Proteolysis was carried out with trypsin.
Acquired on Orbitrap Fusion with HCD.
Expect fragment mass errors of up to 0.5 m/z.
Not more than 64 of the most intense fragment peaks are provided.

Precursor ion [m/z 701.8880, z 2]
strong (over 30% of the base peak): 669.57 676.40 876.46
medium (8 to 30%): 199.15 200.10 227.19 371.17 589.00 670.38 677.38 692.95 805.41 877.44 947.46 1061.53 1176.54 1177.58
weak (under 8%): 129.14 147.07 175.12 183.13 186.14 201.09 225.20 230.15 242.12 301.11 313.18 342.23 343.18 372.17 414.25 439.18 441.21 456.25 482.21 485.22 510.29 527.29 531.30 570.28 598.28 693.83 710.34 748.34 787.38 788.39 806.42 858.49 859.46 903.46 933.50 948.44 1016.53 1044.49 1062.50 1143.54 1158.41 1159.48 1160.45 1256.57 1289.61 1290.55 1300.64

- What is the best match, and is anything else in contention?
  LLDNAAEPYRIK (high, 99%)

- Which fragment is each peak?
  y5+ (676.40), y7+ (876.46), a2+ (199.15), y10+ (1176.54), y6+ (805.41), y7+ isotope (877.44), y5+ isotope (677.38), y10+ isotope (1177.58), prec-H2O++ (692.95), y8+ (947.46), y10++ (589.00), b2+ (227.19), y9+ (1061.53), y2-H2O+ (242.12), b3+ (342.23), b5+ (527.29), y10-NH3+ (1159.48), y8+ isotope (948.44), y9+ isotope (1062.50), y9++ (531.30), a6+ (570.28), b5-NH3+ (510.29), b6+ (598.28), y1+ (147.07), b4+ (456.25), y6-H2O+ (787.38), y1-H2O+ (129.14), b10+ (1143.54), b4-NH3+ (439.18), y11+ (1289.61), y10-NH3+ isotope (1160.45), b7-NH3+ (710.34), y7-NH3+ (859.46), y9-NH3+ (1044.49), y11+ isotope (1290.55), b11+ (1256.57), y7-H2O+ (858.49)

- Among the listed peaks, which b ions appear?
  b2, b3, b4, b5, b6, b10 and b11.

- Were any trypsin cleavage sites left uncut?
  Yes, 1: after R10.